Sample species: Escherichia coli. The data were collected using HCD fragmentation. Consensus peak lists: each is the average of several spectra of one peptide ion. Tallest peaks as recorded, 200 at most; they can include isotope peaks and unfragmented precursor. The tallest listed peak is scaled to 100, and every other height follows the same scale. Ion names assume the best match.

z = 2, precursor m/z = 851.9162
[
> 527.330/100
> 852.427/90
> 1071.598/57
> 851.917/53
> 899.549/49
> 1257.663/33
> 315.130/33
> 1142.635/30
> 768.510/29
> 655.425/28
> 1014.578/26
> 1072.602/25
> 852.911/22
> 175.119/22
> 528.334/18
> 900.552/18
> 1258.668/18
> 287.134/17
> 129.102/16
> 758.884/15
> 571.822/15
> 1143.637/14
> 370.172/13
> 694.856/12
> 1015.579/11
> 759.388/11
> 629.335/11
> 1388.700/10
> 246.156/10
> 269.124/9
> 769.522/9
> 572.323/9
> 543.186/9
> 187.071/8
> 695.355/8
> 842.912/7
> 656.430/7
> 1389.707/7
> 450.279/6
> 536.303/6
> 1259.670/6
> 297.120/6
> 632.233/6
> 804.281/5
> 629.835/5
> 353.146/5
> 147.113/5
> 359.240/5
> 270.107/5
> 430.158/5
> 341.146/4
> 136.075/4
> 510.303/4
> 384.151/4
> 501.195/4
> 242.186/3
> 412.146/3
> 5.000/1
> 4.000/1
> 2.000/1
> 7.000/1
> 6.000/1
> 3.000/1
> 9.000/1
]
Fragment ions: 175.119: y1+ +R; 246.156: y2+ +A; 359.240: y3+ +L; 527.330: y5+ +PA; 655.425: y6+ +K; 768.510: y7+ +L; 899.549: y8+ +M; 450.279: y8++; 1014.578: y9+ +N[Deamidated]; 1071.598: y10+ +G; 536.303: y10++; 1142.635: y11+ +A; 571.822: y11++; 1257.663: y12+ +D; 629.335: y12++; 1388.700: y13+ +M; 694.856: y13++; 758.884: y15++ +GA; 187.071: b2+ +AD; 315.130: b4+ +GA; 632.233: b7+ +MDA; 804.281: b9+ +GN[Deamidated]; 510.303: y5-NH3+; 297.120: b4-H2O+; 543.186: b6-H2O+; 287.134: a4+; 842.912: precursor-H2O++; 851.917: precursor++; 242.186: internal LK; 528.334: y5+ 13C; 572.323: y11++ 13C; 629.835: y12++ 13C; 656.430: y6+ 13C; 695.355: y13++ 13C; 759.388: y15++ 13C; 769.522: y7+ 13C; 852.427: precursor++ 13C; 900.552: y8+ 13C; 1015.579: y9+ 13C; 1072.602: y10+ 13C; 1143.637: y11+ 13C; 1258.668: y12+ 13C; 1259.670: y12+ 13C2; 1389.707: y13+ 13C
Proposed sequence: ADGAMDAGN[Deamidated]MLKPALAR - 99%
Modified residues: deamidation on N9
Elemental formula: C70H119N21O24S2
Matched intensity: 90%
From protein: Chaperone protein ClpB (clpB, P63284)
Species: Escherichia coli
Order taken from the database: A1-D2, G3-A4, P13-A14